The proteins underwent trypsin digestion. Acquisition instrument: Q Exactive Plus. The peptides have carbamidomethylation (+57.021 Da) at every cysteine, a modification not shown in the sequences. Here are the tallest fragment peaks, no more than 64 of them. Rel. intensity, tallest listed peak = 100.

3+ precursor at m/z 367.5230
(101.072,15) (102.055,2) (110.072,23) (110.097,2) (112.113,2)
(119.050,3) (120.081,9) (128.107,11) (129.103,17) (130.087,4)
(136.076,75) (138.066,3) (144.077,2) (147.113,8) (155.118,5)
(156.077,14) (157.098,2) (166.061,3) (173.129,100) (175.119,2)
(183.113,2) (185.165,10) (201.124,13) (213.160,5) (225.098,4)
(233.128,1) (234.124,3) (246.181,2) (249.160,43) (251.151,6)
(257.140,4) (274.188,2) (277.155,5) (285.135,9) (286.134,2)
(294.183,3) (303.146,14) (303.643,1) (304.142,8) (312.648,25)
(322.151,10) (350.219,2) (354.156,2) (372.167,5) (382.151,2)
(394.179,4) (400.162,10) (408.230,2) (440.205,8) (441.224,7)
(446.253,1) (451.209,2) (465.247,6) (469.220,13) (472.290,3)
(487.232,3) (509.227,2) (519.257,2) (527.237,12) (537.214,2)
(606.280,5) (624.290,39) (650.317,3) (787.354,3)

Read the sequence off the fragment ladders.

Neutral precursor mass: 1099.547 Da, from m/z 367.5230 at charge 3+.

For the y series, read from the C-terminus and start from water plus a proton (19.018):
y1 156.077: +137.059 = H
y2 303.146: +147.069 = F
y3 440.205: +137.059 = H
y4 527.237: +87.032 = S
y5 624.290: +97.053 = P
y6 787.354: +163.064 = Y
Going from the last y ion to the whole peptide (MH+): 313.20 = a gap (residues unknown)

The steps fix <gap 313.20>YPSHFH, where a mass stands for residues that they leave open.

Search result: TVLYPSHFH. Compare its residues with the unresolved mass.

TVL accounts for the 313.20 gap (calc. 313.200).
Peptide mass: 1099.545 Da (calculated).

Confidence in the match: 0.99
Fragment ions: 156.077 = y1+; 303.146 = y2+; 440.205 = y3+; 527.237 = y4+; 624.290 = y5+; 312.648 = y5++; 787.354 = y6+; 394.179 = y6++; 201.124 = b2+; 138.066 = y1-H2O+; 285.135 = y2-H2O+; 509.227 = y4-H2O+; 606.280 = y5-H2O+; 303.643 = y5-H2O++; 183.113 = b2-H2O+; 173.129 = a2+; 185.165 = internal VL-CO; 213.160 = internal VL; 225.098 = internal SH; 249.160 = internal LY-CO; 277.155 = internal LY; 304.142 = internal PSH-H2O; 322.151 = internal PSH; 354.156 = internal SHF-H2O; 372.167 = internal SHF; 469.220 = internal PSHF; 110.072 = imm(H); 120.081 = imm(F); 136.076 = imm(Y)